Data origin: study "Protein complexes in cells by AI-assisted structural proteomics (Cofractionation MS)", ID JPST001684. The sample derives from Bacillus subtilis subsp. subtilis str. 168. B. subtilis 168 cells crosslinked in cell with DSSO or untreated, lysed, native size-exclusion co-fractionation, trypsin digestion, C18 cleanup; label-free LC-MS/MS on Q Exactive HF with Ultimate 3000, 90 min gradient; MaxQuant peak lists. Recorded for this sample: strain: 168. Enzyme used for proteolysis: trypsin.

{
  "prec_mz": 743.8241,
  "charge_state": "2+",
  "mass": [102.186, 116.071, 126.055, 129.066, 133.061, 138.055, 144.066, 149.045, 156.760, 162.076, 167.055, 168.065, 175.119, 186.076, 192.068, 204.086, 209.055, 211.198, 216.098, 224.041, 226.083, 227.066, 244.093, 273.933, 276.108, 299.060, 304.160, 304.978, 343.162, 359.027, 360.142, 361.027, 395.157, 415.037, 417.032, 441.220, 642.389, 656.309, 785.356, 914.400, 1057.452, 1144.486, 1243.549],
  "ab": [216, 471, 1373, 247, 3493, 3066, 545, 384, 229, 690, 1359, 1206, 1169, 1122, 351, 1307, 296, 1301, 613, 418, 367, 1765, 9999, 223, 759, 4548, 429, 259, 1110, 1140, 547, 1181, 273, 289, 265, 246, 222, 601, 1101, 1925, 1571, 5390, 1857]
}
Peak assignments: y1 = 175.119, a2 = 216.098, b2-H2O = 226.083, b2-NH3 = 227.066, b2 = 244.093, y2 = 304.160, b3 = 343.162, internal-SE[Methyl]E = 360.142, y3 = 441.220, y5 = 656.309, y6 = 785.356, y7 = 914.400, y8 = 1057.452, y9 = 1144.486, y10 = 1243.549
Best candidate: DQVSE[Methyl]EETNHER (0.90)
PTMs: methylation on E5; Precursor error: +0.3 ppm; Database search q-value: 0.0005; Protein match: Elongation factor Ts (tsf, P80700); Organism: Bacillus subtilis; Neutral mass: 1485.634 Da; Stretches of unproven order: D1-Q2, T8-N9